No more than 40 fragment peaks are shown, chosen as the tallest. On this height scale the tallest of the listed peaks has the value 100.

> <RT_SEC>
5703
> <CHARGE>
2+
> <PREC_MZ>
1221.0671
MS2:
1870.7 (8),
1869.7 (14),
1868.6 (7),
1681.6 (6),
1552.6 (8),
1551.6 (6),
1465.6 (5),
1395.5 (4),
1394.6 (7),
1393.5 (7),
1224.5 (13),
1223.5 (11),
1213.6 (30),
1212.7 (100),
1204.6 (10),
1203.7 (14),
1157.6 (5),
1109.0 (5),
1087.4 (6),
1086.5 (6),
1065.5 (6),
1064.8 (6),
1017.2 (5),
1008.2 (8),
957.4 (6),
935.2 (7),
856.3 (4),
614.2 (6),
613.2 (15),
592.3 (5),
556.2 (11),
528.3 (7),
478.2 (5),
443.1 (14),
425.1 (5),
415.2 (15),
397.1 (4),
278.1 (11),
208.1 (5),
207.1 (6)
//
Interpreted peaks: y2 = 278.1, y4 = 478.2, y5 = 592.3, y7 = 856.3, y8 = 957.4, y9 = 1086.5, y10 = 1223.5, y12 = 1393.5, y14 = 1551.6, y17 = 1868.6, b4-NH3 = 443.1, b5-NH3 = 556.2, b6-NH3 = 613.2, b11-H2O = 1087.4, b6-NH3 M+1 = 614.2, y12 M+1 = 1394.6
Rank 1: QPSFIGMESAGIHETTYNSIMK (strong)
PTMs: none | Chemical formula: C106H165N27O35S2 | Theoretical neutral mass: 2440.1403 Da | Bond coverage: 10 of 21 | Peptide ends: one end was not made by the enzyme | Residues the ladder does not order: Q1-I5, G6-E8, S9-A10, G11-I12, T16-Y17, S19-I20, M21-K22

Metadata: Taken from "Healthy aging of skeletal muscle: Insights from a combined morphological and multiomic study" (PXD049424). Derived from Homo sapiens. Label-free proteomic profiling of healthy human skeletal muscle biopsies from two groups, to describe molecular differences in muscle under physiological conditions. The proteomes of the two groups were compared as part of a combined morphological, transcriptomic and proteomic study. Sample details: material: skeletal muscle biopsy; clinical group: healthy (no neuromuscular disorder); extract: whole tissue protein lysate, tryptic digest. The peptides result from digestion with trypsin. Acquisition: HCD on Orbitrap Fusion Lumos. Low-resolution MS/MS; allow 0.5 m/z on fragment masses.